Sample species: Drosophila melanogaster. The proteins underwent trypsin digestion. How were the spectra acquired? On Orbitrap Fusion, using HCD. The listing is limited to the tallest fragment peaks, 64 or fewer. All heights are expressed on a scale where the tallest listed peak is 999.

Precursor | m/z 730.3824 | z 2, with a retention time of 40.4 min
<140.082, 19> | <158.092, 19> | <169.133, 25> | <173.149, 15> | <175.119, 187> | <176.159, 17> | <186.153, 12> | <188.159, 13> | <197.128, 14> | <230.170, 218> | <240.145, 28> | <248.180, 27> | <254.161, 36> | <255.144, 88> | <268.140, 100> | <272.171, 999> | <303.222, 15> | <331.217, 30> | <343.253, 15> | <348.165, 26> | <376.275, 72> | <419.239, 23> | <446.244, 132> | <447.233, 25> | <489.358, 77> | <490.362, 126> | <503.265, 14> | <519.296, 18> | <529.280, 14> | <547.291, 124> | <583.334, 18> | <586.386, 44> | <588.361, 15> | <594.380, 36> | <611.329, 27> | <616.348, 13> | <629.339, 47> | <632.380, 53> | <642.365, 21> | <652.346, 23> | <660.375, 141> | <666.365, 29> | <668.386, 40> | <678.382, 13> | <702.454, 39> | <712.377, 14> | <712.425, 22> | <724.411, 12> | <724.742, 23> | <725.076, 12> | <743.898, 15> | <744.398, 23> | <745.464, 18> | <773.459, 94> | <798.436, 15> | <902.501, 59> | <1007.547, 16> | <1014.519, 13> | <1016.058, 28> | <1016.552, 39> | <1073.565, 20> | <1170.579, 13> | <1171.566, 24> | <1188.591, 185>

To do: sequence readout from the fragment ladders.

A neutral mass of 1458.750 Da follows from the precursor at m/z 730.3824 with charge 2+.

Start at 19.018 (water plus a proton) and follow the y series from the C-terminus:
y1 175.119: +156.101 = R
y2 272.171: +97.052 = P
y? 1014.519: +742.348 = a gap that this step does not resolve
From the final y ion to the whole peptide (MH+): 445.24 = a gap (could be C + L/I, or D + T, or E + S, after taking off the terminal +229.16, in either order)

b series (read from the N-terminus; start 1.007, a proton):
b1 331.217: +330.210 = T with the terminal +229.16
b2 446.244: +115.027 = D
b3 547.291: +101.047 = T
b4 660.375: +113.084 = L/I
b5 773.459: +113.084 = L/I
b6 902.501: +129.042 = E
b7 1016.552: +114.051 = N
b8 1073.565: +57.013 = G
b9 1188.591: +115.026 = D
Step from the last b ion to MH+ less water: 253.16 = a gap (could be P + R, in either order)

The match is (tmt)-TDTILENGDPR (calculated mass 1458.752 Da). The ladders do not distinguish L from I.

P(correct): 99%
Peak assignments:
158.092 → y1-NH3
175.119 → y1
230.170 → whole tag
254.161 → y2-H2O
255.144 → y2-NH3
272.171 → y2
303.222 → a1
331.217 → b1
446.244 → b2
519.296 → a3
529.280 → b3-H2O
547.291 → b3
632.380 → a4
642.365 → b4-H2O
660.375 → b4
745.464 → a5
773.459 → b5
902.501 → b6
1014.519 → y9
1016.552 → b7
1073.565 → b8
1170.579 → b9-H2O
1171.566 → b9-NH3
1188.591 → b9